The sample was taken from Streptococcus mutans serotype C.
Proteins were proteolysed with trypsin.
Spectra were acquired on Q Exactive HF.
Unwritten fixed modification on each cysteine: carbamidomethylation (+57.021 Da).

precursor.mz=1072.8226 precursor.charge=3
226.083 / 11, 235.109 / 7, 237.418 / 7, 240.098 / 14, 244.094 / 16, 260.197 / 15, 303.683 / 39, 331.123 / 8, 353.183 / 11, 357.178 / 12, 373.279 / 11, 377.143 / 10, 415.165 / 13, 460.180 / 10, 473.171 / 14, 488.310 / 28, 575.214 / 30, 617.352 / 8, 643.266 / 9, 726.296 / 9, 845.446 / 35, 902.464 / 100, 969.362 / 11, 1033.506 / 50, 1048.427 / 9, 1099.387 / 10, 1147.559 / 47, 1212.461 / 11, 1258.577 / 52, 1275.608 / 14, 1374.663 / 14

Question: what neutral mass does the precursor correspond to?
The calculation (m/z − 1.00728) × 3 returns 3215.446 Da.

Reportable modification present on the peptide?
No, there is none to report.

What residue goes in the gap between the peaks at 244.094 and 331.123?
Between the peaks lies a gap of 87.029, matching serine (S), for which the residue mass is 87.032.

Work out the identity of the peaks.
260.197 y2, 373.279 y3, 488.310 y4, 617.352 y5, 845.446 y7, 902.464 y8, 1033.506 y9, 1147.559 y10, 1275.608 y11, 1374.663 y12, 244.094 b2, 331.123 b3, 969.362 b8, 1258.577 y11-NH3, 226.083 b2-H2O, 460.180 b4-H2O, 575.214 b5-H2O, 1099.387 b9-NH3, 235.109 internal SF, 357.178 internal QLD, 377.143 internal DFN, 415.165 internal GPME, 473.171 internal PMED

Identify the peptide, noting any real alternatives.
#1 ENSFDFNDFIEQLDQVQNMGPMEDILK (near certain)

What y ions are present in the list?
y2, y3, y4, y5, y7, y8, y9, y10, y11 and y12.

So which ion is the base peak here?
The ion at m/z 902.464 is y8, corresponding to the last 8 residues (GPMEDILK), charge 1+.

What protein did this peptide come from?
Signal recognition particle protein (ffh, A0AAX1K436), residues 326 to 352.

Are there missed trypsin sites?
None.